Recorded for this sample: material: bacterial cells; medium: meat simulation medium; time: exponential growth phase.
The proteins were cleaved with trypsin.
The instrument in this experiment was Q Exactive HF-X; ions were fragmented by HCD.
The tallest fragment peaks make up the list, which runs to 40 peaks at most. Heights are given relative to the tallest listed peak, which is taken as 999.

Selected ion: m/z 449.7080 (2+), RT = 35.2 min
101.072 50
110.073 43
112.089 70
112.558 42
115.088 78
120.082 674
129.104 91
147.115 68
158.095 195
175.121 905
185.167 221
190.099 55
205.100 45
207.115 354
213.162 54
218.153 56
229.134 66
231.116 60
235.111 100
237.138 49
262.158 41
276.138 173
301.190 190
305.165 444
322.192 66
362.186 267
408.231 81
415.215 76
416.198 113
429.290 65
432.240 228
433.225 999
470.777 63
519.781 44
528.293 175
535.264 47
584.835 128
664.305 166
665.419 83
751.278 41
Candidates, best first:
1. SFEDAMAK 99%
Mods: none
Monoisotopic mass: 897.3902 Da
Cleavages seen: 4 of 7
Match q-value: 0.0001
Protein: Bacterial archaeo-eukaryotic release factor family 6 domain-containing protein (KIJ12_08685, A0A9Q3SZV1)
Annotated peaks: 147.115 = y1; 218.153 = y2; 535.264 = y5; 664.305 = y6; 235.111 = b2; 129.104 = y1-H2O; 207.115 = a2; 120.082 = immonium F